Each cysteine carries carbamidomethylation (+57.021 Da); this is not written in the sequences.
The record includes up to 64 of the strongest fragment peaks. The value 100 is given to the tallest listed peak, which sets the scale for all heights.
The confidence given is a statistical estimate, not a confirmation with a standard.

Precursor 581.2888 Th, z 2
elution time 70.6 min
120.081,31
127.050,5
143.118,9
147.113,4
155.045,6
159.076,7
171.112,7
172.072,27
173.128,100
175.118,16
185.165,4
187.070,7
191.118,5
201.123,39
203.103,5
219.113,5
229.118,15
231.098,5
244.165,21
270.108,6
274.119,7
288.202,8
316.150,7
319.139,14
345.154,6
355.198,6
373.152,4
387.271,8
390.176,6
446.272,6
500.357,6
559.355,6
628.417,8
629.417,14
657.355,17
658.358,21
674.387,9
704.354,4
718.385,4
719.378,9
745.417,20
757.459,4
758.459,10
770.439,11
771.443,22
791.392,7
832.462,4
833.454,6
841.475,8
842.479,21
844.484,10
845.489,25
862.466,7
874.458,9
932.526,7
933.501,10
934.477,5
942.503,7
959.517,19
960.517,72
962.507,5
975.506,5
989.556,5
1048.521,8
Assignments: 175.118 is y(1)+; 288.202 is y(2)+; 446.272 is y(4)+; 559.355 is y(5)+; 674.387 is y(6)+; 745.417 is y(7)+; 874.458 is y(8)+; 975.506 is y(9)+; 187.070 is b(2)+; 657.355 is y(6)-NH3+; 270.108 is b(3)-H2O+; 159.076 is a(2)+
Plausible peptides: {"DATEADLSAIR": "strong"}
Mods: none
Elemental formula: C47H80N14O20
Precursor error: -3.7 ppm
Bond coverage: 8 of 10
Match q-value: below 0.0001
Measured neutral mass: 1160.563 Da
Order taken from the database: D1-A2, S8-A9
Probable co-eluting peptide: GNFAIANVEPK, 2+, precursor 580.31. Ions: 147.113 is y(1)+; 172.072 is b(2)+; 244.165 is y(2)+; 319.139 is b(3)+; 390.176 is b(4)+; 770.439 is y(7)+; 841.475 is y(8)+

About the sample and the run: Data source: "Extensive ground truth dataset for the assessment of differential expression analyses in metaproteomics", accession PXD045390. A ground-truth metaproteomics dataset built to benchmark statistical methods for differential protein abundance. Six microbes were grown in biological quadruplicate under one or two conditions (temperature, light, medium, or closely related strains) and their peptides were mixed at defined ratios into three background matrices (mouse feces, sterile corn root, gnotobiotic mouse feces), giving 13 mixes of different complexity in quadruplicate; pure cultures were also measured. enzyme=trypsin. Spectra from Orbitrap Exploris 480, fragmentation method HCD.